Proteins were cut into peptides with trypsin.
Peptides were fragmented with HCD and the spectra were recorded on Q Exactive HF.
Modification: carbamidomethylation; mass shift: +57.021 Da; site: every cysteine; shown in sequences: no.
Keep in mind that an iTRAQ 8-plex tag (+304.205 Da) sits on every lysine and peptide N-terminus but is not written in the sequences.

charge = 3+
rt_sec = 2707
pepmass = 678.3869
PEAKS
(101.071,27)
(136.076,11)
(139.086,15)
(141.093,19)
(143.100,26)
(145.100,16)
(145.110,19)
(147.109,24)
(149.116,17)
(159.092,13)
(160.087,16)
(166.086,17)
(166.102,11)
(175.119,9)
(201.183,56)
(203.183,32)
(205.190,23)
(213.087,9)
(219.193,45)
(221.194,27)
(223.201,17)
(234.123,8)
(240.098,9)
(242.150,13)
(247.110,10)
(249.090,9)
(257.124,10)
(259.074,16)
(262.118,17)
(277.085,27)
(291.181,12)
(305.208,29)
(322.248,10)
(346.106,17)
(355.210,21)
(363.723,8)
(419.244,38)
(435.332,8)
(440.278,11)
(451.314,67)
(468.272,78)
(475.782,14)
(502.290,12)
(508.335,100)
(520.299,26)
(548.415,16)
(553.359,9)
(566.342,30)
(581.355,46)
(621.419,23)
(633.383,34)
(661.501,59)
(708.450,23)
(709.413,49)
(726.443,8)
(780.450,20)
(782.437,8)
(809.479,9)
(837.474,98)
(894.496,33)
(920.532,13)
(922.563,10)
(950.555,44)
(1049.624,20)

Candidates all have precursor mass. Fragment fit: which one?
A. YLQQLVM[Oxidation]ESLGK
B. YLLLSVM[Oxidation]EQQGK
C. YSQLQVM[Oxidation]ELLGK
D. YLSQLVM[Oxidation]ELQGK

A, YLQQLVM[Oxidation]ESLGK.

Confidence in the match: 99%
Peak assignments: 451.314 y1, 508.335 y2, 621.419 y3, 708.450 y4, 468.272 b1, 581.355 b2, 709.413 b3, 837.474 b4, 950.555 b5, 1049.624 b6, 920.532 y6-CH4SO, 440.278 a1, 553.359 a2, 809.479 a4, 922.563 a5, 101.071 imm(Q), 136.076 imm(Y), 305.208 tag ion